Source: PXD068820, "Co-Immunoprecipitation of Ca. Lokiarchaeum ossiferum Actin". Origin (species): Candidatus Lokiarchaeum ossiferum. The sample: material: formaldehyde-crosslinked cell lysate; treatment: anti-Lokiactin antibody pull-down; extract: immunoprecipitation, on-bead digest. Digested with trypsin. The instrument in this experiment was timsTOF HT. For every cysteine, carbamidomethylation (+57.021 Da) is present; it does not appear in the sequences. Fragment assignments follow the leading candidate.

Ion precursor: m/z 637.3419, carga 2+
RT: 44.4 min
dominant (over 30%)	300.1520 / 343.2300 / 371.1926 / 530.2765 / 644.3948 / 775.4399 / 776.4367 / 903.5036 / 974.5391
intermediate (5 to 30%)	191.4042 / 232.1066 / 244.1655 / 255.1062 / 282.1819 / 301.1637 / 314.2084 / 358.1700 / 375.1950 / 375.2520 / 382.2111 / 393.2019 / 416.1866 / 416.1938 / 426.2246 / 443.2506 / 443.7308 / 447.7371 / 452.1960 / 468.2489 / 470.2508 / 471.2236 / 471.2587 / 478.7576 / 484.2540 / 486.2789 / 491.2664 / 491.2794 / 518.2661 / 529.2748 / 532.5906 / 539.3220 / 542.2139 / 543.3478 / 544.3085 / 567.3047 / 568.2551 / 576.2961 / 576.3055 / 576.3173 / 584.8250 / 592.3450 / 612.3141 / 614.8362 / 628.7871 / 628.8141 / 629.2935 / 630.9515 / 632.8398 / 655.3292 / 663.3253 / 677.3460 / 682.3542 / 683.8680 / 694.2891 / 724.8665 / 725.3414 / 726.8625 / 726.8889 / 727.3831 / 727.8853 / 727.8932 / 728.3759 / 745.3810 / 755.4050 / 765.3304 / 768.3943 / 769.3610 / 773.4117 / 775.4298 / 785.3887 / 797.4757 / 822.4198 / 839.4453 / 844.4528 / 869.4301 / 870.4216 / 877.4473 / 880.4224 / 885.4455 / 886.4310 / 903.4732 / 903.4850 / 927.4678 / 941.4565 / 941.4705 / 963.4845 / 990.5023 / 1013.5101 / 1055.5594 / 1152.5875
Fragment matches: 244.1655 (y2) | 343.2300 (y3) | 543.3478 (y5) | 644.3948 (y6) | 775.4399 (y7) | 903.5036 (y8) | 974.5391 (y9) | 544.3085 (y10 2+) | 300.1520 (b3) | 371.1926 (b4) | 443.2506 (y8-H2O 2+) | 443.7308 (y8-NH3 2+) | 478.7576 (y9-H2O 2+) | 1013.5101 (b10-NH3)
Best candidate: GELAQMTSIVPK [90%]; alternatively GEIAQMTSIVPK [10%]
PTMs: none | Chemical formula: C55H96N14O18S | Monoisotopic mass: 1272.6748 Da | Mass error: -4.3 ppm | Bond coverage: 8 of 11 | Observed mass: 1272.669 Da | Residues whose order the peaks leave open: G1-E2, S8-I9, P11-K12